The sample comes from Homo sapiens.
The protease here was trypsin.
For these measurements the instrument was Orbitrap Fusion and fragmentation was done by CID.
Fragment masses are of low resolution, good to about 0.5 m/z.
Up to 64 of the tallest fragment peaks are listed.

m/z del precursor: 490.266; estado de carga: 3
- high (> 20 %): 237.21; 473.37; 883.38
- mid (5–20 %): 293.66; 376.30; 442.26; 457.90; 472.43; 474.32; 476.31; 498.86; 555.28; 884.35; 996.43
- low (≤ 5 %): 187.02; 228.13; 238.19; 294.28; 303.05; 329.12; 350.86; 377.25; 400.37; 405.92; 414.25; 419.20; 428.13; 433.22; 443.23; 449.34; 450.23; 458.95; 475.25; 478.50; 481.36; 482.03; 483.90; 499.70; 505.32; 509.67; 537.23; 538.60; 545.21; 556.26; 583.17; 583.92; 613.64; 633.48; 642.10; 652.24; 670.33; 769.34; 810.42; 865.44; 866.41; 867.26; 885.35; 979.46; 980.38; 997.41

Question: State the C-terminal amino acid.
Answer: The residue is lysine (K).

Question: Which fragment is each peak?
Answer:
y1 +K(tmt) 376.30
y2 +P 473.37
y2(2+) 237.21
y3(2+) +L 293.66
y4(2+) +N 350.86
y6(2+) +DV 457.90
y9(2+) +PDV 613.64
y10(2+) +G 642.10
b6 555.28
b8 +DV 769.34
b9 +N 883.38
b9(2+) 442.26
b10 +L 996.43
b6-18 537.23
b9-18(2+) 433.22
y1 M+1 377.25
y2 M+1 474.32
b6 M+1 556.26
b9 M+1 884.35
b10 M+1 997.41

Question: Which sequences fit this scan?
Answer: GEGPDVDVNLPK(tmt) (99%)

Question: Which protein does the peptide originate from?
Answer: Neuroblast differentiation-associated protein AHNAK (AHNAK, Q09666), residues 2781 to 2792.